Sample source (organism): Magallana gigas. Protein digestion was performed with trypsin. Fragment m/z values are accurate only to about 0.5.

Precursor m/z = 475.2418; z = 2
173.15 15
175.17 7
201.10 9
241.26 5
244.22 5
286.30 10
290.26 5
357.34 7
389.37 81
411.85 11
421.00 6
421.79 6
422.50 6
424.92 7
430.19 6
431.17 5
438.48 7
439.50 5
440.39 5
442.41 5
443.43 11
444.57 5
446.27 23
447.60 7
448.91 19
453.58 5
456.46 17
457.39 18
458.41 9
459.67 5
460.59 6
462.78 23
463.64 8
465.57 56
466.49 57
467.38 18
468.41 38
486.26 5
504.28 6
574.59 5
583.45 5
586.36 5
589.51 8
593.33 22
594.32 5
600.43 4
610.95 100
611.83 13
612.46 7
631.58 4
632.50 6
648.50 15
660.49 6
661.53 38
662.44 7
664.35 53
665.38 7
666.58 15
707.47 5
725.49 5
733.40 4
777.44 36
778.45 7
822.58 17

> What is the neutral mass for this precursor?
948.469 Da, found by subtracting 1.00728 from the m/z and multiplying the difference by 2.

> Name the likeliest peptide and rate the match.
1. TALAM[Oxidation]GVDR (confidence 99%)

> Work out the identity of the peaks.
[(389.37, "y(3) or y(7)(2+)"), (466.49, "precursor-H2O(2+)"), (664.35, "y(6)"), (777.44, "y(7)"), (446.27, "y(4)"), (593.33, "y(5)"), (173.15, "b(2)"), (286.30, "b(3)"), (778.45, "y(7)+i"), (665.38, "y(6)+i"), (357.34, "b(4)"), (175.17, "y(1)"), (504.28, "b(5)"), (660.49, "b(7)"), (486.26, "b(5)-H2O"), (290.26, "y(2)"), (594.32, "y(5)+i")]